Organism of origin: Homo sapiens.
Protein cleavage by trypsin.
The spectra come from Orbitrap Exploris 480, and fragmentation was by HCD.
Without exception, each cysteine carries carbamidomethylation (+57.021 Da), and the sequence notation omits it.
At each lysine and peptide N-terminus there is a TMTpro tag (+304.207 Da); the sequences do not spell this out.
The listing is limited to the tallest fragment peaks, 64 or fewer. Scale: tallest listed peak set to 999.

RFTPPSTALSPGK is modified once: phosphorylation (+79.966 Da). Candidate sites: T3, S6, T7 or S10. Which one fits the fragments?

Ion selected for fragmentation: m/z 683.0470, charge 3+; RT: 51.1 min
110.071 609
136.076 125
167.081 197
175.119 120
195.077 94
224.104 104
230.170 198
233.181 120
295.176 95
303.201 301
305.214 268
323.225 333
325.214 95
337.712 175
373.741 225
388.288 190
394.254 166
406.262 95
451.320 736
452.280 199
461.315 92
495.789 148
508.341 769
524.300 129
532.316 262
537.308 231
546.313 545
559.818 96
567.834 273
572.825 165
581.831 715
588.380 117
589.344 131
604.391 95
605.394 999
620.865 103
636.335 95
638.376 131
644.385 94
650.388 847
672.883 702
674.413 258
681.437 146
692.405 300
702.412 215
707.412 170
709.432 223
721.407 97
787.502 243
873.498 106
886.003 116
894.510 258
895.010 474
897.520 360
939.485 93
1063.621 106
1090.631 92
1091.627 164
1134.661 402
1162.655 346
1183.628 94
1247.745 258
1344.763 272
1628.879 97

Looking at b7(2+) at 546.313, b8(2+) at 581.831 and b8 at 1162.655, the match is with S10, not with T7. The evidence from b7(2+) at 546.313, b8(2+) at 581.831 and b8 at 1162.655 fits S10 and not S6. Fits S10, not T3: b7(2+) at 546.313, b8(2+) at 581.831 and b8 at 1162.655. The site is S10, and the peptide is written RFTPPSTALS[+79.9663]PGK.

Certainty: 99%
Fragment annotation: 451.32 y1, 508.34 y2, 605.39 y3, 303.20 y3(2+), 461.32 b1, 709.43 b3, 495.79 b6(2+), 1091.63 b7, 546.31 b7(2+), 1162.66 b8, 581.83 b8(2+), 638.38 b9(2+), 674.41 y4-H3PO4, 337.71 y4-H3PO4(2+), 787.50 y5-H3PO4, 394.25 y5-H3PO4(2+), 939.49 y6-NH3, 620.87 y10-H3PO4(2+), 692.41 b3-NH3, 537.31 b7-H2O(2+), 572.83 b8-H2O(2+), 1344.76 b10-H3PO4, 672.88 b10-H3PO4(2+), 721.41 b11-H3PO4(2+), 681.44 a3, 1063.62 a7, 1134.66 a8, 650.39 precursor-H3PO4(3+), 305.21 tag ion